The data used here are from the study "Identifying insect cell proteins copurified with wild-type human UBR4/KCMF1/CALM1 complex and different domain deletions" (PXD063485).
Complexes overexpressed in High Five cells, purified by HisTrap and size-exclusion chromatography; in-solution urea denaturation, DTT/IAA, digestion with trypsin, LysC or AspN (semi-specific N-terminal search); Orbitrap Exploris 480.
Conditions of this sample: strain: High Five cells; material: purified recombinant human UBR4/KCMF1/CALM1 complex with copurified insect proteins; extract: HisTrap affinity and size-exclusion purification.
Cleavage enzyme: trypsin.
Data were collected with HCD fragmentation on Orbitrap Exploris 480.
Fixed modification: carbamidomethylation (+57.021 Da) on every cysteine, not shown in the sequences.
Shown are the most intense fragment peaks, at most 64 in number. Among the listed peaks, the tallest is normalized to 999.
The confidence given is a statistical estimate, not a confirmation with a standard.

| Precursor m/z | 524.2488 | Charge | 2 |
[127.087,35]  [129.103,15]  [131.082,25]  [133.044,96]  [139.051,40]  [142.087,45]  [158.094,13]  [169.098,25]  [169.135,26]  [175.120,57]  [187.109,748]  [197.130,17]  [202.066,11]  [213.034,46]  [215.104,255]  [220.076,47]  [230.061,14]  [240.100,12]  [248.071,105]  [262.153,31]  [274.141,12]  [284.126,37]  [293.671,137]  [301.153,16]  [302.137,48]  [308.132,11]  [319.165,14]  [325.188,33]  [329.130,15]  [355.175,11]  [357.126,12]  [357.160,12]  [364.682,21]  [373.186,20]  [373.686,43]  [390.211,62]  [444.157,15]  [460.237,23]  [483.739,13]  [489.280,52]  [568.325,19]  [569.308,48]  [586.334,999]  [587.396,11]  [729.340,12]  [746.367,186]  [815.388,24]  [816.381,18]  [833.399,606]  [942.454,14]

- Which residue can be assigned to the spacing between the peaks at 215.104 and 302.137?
  gap=87.033; residue=serine (S); residue mass=87.032

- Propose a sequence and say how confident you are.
  DVSCPVQSR 0.99

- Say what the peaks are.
  imm. C(cam) = 133.044, y1-17 = 158.094, internal PV-28 = 169.135, y1 = 175.120, a2 = 187.109, internal PV = 197.130, b2 = 215.104, internal SC-28 = 220.076, internal SC-18 = 230.061, internal SC = 248.071, y2 = 262.153, a3 = 274.141, b3-18 = 284.126, y5^2+ = 293.671, b3 = 302.137, internal PVQ = 325.188, internal CPV = 357.160, y6-18^2+ = 364.682, y3-17 = 373.186, y6^2+ = 373.686, y3 = 390.211, b4-18 = 444.157, y4 = 489.280, y5-18 = 568.325, y5-17 = 569.308, y5 = 586.334, y6-17 = 729.340, y6 = 746.367, y7-18 = 815.388, y7 = 833.399

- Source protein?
  Probable splicing factor, arginine/serine-rich 7 (LOC113503821, A0A7E5WLV7), residues 50 to 58.

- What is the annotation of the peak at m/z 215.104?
  The ion b2 gives the peak at m/z 215.104; it corresponds to the first 2 residues (DV), charge 1+.